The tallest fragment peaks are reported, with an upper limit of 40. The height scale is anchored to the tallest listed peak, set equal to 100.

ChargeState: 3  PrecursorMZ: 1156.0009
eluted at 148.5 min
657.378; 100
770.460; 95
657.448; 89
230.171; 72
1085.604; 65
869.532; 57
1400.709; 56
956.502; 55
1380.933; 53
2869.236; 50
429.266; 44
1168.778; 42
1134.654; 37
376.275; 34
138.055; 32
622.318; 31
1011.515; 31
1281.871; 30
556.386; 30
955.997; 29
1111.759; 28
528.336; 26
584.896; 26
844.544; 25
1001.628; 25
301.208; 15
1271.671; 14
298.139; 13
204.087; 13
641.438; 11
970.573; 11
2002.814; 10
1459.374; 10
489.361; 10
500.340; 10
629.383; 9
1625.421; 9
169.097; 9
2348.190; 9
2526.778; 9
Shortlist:
1. [TMT6plex]-AQVEIVTDGEEPAEM[Oxidation]IQVLGPK[TMT6plex]PALK[TMT6plex] 0.75
2. [TMT6plex]-AQVEIVTDGEEP[Oxidation]AEMIQVLGPK[TMT6plex]PALK[TMT6plex] 0.15
Species: Homo sapiens
Peak assignments for the leading candidate: 169.10 (int(PA)); 230.17 (intact tag); 298.14 (int(EPA)); 301.21 (b1); 376.28 (y1); 429.27 (b2); 489.36 (y2); 500.34 (a3); 528.34 (b3); 556.39 (y6 2+); 584.90 (y7 2+); 629.38 (a4); 641.44 (y8 2+); 657.38 (b4); 657.45 (y4); 770.46 (b5); 869.53 (b6); 970.57 (b7); 1085.60 (b8); 1111.76 (y6); 1134.65 (precursor-CH4SO 3+); 1168.78 (y7); 1271.67 (b10); 1281.87 (y8); 1380.93 (y9); 1400.71 (b11)

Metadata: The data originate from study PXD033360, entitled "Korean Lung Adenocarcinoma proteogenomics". organism=Homo sapiens. Digestion protease: trypsin. Setup: Q Exactive, HCD.